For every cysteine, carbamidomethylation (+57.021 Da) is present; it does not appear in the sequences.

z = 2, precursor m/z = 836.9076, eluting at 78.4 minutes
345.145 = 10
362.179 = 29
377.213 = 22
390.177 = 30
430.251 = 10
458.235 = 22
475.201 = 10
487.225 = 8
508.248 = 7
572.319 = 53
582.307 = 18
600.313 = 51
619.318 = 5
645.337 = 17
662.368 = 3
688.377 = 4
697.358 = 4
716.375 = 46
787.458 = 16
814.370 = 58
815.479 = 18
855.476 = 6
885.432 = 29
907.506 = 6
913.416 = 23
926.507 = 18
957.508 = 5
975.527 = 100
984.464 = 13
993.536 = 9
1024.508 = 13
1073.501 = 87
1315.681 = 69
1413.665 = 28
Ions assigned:
1073.501 → y12
390.177 → b5
487.225 → b6 +P
600.313 → b7 +L
697.358 → b8 +P
907.506 → b10 +PL
1413.665 → b16
975.527 → y12-H3PO4
582.307 → b7-H2O
1315.681 → b16-H3PO4
362.179 → a5
572.319 → a7
Assignment: GAGGFPLPPLS[Phospho]PGGGAVAA, probability 90%
Chemical formula: C73H114N19O24P | Monoisotopic mass: 1671.8022 Da | Precursor mass error: -0.9 ppm | Intensity explained: 57% | Cleavages seen: 6 of 18 | Precursor neutral mass: 1671.801 Da | Cleavage: one end was not made by the enzyme

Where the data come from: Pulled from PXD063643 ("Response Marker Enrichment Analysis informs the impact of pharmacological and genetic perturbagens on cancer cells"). The origin of the sample is Homo sapiens. Sample conditions: strain: MV4-11; material: acute myeloid leukaemia cell line cells; health: acute myeloid leukaemia; treatment: cytarabine; dose: 2 µM; time: 24 h; extract: phosphopeptide enrichment (TiO2). The proteins were cleaved with trypsin. Data were collected on Q Exactive.